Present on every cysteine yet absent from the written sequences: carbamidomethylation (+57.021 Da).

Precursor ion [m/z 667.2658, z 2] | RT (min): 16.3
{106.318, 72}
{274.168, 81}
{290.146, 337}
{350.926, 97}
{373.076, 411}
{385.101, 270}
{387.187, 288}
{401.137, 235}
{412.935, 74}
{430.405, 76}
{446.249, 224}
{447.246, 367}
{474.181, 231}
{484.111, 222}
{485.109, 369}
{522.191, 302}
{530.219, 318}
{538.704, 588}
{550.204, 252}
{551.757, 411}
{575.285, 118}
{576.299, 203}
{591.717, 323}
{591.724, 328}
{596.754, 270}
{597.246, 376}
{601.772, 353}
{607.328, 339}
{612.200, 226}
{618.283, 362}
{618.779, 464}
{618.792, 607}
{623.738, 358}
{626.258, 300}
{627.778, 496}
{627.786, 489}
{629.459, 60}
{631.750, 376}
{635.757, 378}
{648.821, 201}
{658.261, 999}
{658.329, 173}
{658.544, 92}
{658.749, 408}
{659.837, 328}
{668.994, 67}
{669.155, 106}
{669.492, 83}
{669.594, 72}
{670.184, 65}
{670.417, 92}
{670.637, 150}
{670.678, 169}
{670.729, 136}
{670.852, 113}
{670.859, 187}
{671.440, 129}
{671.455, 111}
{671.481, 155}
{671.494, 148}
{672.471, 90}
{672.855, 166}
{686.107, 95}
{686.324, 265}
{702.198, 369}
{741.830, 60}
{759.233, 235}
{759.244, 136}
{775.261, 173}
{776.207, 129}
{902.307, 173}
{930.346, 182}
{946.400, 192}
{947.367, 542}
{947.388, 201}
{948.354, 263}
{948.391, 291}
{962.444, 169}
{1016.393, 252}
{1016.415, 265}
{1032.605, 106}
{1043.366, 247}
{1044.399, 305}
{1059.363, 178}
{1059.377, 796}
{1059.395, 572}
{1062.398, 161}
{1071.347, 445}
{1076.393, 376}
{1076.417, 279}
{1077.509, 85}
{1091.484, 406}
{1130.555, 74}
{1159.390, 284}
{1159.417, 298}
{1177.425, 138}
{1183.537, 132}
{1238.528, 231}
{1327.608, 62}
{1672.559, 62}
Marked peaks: 290.15 [y2] | 446.25 [y3] | 575.29 [y4] | 947.37 [y6] | 474.18 [y6++] | 1076.39 [y7] | 538.70 [y7++] | 631.75 [y8++] | 759.24 [b5] | 1044.40 [b7] | 1159.42 [b8] | 686.32 [y5-H2O] | 930.35 [y6-NH3] | 1059.38 [y7-NH3] | 1016.39 [a7] | 618.28 [prec-H3PO4++] | 658.26 [prec-H2O++] | 658.75 [prec-NH3++] | 530.22 [int(EERD)] | 618.78 [prec-H3PO4++ isotope]
Top hit: AWEY[+79.9663]EERDR, probability 0.99
Molecular formula: C54H77N16O22P; Calculated monoisotopic mass: 1332.5136 Da; Precursor error: +2.6 ppm; Matched intensity: 30%; Organism: Homo sapiens; Order not fixed by the main ion series: Y4-E5

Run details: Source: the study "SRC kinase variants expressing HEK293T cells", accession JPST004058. Origin (species): Homo sapiens. Sample details: strain: HEK293T; material: cell lysate; extract: TiO2 phosphopeptide enrichment. Enzymatic digestion was performed using trypsin.